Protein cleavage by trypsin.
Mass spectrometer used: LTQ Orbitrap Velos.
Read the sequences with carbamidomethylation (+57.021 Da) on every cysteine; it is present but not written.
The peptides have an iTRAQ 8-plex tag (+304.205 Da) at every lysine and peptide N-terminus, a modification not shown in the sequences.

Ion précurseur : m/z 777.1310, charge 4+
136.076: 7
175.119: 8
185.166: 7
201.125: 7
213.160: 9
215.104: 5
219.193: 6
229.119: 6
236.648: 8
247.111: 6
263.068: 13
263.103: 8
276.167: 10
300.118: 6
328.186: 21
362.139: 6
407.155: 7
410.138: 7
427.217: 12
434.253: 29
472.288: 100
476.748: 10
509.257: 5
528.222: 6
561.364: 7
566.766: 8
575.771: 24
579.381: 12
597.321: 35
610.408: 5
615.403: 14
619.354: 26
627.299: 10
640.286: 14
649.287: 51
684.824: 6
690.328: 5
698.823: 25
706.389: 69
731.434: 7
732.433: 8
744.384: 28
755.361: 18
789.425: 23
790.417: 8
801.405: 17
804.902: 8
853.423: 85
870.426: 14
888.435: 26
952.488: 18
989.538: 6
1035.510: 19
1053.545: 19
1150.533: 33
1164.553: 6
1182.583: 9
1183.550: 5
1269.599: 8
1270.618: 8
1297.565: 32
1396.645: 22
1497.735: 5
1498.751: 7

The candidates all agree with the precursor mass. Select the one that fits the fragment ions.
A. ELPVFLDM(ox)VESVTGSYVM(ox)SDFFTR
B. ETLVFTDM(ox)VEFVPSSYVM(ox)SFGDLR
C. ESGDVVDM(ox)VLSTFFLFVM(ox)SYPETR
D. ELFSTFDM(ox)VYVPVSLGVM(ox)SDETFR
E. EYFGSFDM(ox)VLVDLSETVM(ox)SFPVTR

The answer is E, EYFGSFDM(ox)VLVDLSETVM(ox)SFPVTR. The number of matched b and y ions is 3 for A, 2 for B, 3 for C, 2 for D and 23 for E.

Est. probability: 0.99
What each peak is: Y immonium at 136.08, y1 at 175.12, internal VL-CO at 185.17, internal LS at 201.13, internal VL at 213.16, internal VD at 215.10, internal DL at 229.12, y4 2+ at 236.65, internal M(ox)V at 247.11, internal DM(ox) at 263.07, internal FD at 263.10, y2 at 276.17, internal LVD at 328.19, internal DM(ox)V at 362.14, internal GSFD at 407.16, internal FDM(ox) at 410.14, y7 2+ at 427.22, b1 at 434.25, y4 at 472.29, y8 2+ at 476.75, b2 at 597.32, y5 at 619.35, y6 at 706.39, b3 at 744.38, y7-CH4SO at 789.43, b4 at 801.41, y7 at 853.42, b5-H2O at 870.43, b5 at 888.44, y8 at 952.49, y9-CH4SO at 989.54, b6 at 1035.51, y9 at 1053.55, b7 at 1150.53, y10-H2O at 1164.55, y10 at 1182.58, y11 at 1269.60, b8 at 1297.57, b9 at 1396.65, y13 at 1497.74, y13 M+1 at 1498.75